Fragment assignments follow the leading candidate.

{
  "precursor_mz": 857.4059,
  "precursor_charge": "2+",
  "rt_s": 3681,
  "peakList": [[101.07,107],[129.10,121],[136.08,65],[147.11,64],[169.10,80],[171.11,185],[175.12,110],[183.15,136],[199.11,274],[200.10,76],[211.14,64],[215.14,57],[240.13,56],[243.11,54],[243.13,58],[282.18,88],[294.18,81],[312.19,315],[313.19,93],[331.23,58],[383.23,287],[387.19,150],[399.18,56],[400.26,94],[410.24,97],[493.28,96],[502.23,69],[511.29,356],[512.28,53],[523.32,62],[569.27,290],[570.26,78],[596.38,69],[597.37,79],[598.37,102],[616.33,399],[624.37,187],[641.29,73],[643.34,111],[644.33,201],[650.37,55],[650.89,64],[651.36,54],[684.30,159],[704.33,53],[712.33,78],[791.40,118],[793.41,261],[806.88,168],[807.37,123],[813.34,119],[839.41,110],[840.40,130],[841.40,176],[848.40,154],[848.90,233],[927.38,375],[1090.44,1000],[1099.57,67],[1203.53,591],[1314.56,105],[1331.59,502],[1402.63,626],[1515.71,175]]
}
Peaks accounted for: y9 = 1090.44, y12 = 1402.63, y10 = 1203.53, y11 = 1331.59, y8 = 927.38, b5 = 511.29, b3 = 312.19, y5 = 569.27, b4 = 383.23, b2 = 199.11, p-NH3++ = 848.90, b6 = 624.37, a2 = 171.11, y13 = 1515.71, y14++ = 806.88, y6 = 684.30, p-H2O++ = 848.40, int. PI-CO = 183.15, y7 = 813.34, y1 = 175.12, imm. Q = 101.07, y11-NH3 = 1314.56, int. PIAQ = 410.24, b5-H2O = 493.28, int. IAQ = 313.19, int. PIA = 282.18, b3-H2O = 294.18, int. AQ = 200.10, a6 = 596.38, imm. Y = 136.08, int. PI = 211.14
Peptide call: TPIAQIYNEDGSYSR
Posterior probability: 99%
Other possibilities: none
Modified residues: none; Molecular formula: C74H112N20O27; Calculated monoisotopic mass: 1712.8006 Da; Precursor mass error: -1.9 ppm; Backbone bonds with an ion: 11 of 14; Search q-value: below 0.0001; Measured neutral mass: 1712.797 Da

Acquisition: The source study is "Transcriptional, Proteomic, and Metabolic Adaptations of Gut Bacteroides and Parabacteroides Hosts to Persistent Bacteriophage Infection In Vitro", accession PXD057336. Digested with trypsin. How were the spectra acquired? On Orbitrap Exploris 480, using HCD.